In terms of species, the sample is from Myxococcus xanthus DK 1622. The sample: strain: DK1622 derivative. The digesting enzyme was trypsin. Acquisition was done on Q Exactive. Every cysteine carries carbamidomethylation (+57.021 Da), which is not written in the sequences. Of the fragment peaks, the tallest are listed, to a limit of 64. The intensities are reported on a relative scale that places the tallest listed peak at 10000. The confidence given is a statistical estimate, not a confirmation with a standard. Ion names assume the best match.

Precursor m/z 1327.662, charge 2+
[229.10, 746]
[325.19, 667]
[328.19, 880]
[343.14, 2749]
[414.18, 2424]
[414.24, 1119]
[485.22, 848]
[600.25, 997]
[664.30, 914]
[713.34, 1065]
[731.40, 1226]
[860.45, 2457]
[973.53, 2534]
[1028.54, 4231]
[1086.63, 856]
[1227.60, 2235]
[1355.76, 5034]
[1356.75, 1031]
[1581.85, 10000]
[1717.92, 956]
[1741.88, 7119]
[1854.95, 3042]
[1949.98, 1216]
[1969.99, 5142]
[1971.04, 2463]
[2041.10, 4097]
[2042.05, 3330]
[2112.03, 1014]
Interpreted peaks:
  731.40 y6
  860.45 y7 +E
  973.53 y8 +I
  1355.76 y12
  1581.85 y14 +PE
  1741.88 y15 +C
  1854.95 y16 +L
  1969.99 y17 +N(deam)
  1227.60 y22(2+)
  229.10 int. PM
  343.14 int. PMN
  414.18 int. PMNA
  485.22 int. PMNAA
  600.25 int. PMNAAN(deam)
Best candidate: VTPMNAAN(deam)LCPEPTALIESLNELR
Assignment confidence: probable, 85%
Could also be: VTPMN(deam)AANLCPEPTALIESLNELR [unlikely, 5%]
These differ only in where the modification sits.
PTMs: deamidation on N8
Calculated mass: 2653.3091 Da
Explained intensity: 66%
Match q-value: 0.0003
Protein: Aminotransferase, class V (MXAN_5155, Q1D215)
Residues: 81-104
Protein's organism: Myxococcus xanthus
Order taken from the database: V1-T2, P3-A7, P11-E12, P13-L16, S19-R24